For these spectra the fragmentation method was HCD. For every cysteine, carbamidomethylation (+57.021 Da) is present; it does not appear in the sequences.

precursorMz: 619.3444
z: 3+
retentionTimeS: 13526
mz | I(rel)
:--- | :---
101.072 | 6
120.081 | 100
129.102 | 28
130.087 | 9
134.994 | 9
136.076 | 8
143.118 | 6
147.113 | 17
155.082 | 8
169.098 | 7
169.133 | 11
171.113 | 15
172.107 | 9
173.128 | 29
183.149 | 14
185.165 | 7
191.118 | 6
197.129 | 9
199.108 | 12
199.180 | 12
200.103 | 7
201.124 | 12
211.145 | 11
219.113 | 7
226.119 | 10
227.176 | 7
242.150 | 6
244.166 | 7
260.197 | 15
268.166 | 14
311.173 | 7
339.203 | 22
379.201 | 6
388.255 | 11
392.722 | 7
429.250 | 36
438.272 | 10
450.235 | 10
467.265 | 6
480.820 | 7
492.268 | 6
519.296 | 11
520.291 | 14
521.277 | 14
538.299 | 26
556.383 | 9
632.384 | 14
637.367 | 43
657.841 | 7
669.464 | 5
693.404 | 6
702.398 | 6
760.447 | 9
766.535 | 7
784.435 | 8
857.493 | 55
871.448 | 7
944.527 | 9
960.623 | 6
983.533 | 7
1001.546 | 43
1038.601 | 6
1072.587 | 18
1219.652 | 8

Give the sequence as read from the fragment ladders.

Since the precursor at m/z 619.3444 has charge 3+, its neutral mass is 1855.011 Da.

y series, C-terminal residue first, counted from water plus a proton (19.018):
y1 147.113: +128.095 = K
y2 260.197: +113.084 = L/I
y ion 388.255: +128.058 = a gap that could be Q, or A + G
y ion 519.296: +131.041 = M
y ion 632.384: +113.088 = L/I
y ion 760.447: +128.063 = Q
y ion 857.493: +97.046 = P
y ion 944.527: +87.034 = S
y ion 1001.546: +57.019 = G
y ion 1072.587: +71.041 = A
y ion 1219.652: +147.065 = F
Mass difference, last y ion to MH+: 636.37 = residues left unassigned

b series, N-terminal end first, starting from the mass of a proton (1.007):
b2 200.103: +199.096 = a gap that could be A + Q
b ion 467.265: +267.162 = residues left unassigned
b ion 538.299: +71.034 = A
b ion 637.367: +99.068 = V
b ion 784.435: +147.068 = F

Result: <199.096><267.162>AVFAGSPQLM<128.058>LK, incomplete where a mass is shown. Mass does not tell L from I, so L stands for either.

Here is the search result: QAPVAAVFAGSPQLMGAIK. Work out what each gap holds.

QA accounts for the 199.096 gap (calc. 199.096).
PVA accounts for the 267.162 gap (calc. 267.158).
GA accounts for the 128.058 gap (calc. 128.059).
The peptide's calculated mass is 1855.003 Da.

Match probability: 99%
Fragment annotation:
m/z 101.072: a1
m/z 120.081: immonium F
m/z 129.102: y1-H2O
m/z 130.087: y1-NH3
m/z 143.118: internal VA-CO
m/z 147.113: y1
m/z 169.098: internal AP
m/z 169.133: internal PV-CO
m/z 171.113: internal VA
m/z 172.107: a2
m/z 191.118: internal FA-CO
m/z 197.129: internal PV
m/z 200.103: b2
m/z 219.113: internal FA
m/z 226.119: internal PQ
m/z 242.150: internal QL
m/z 260.197: y2
m/z 268.166: internal APV
m/z 339.203: internal PQL
m/z 379.201: b4-NH3
m/z 388.255: y4
m/z 429.250: y8^2
m/z 438.272: internal PVAAV
m/z 450.235: b5-NH3
m/z 467.265: b5
m/z 492.268: y10-H2O^2
m/z 519.296: y5
m/z 520.291: b6-H2O
m/z 521.277: b6-NH3
m/z 538.299: b6
m/z 632.384: y6
m/z 637.367: b7
m/z 760.447: y7
m/z 784.435: b8
m/z 857.493: y8
m/z 944.527: y9
m/z 983.533: y10-H2O
m/z 1001.546: y10
m/z 1072.587: y11
m/z 1219.652: y12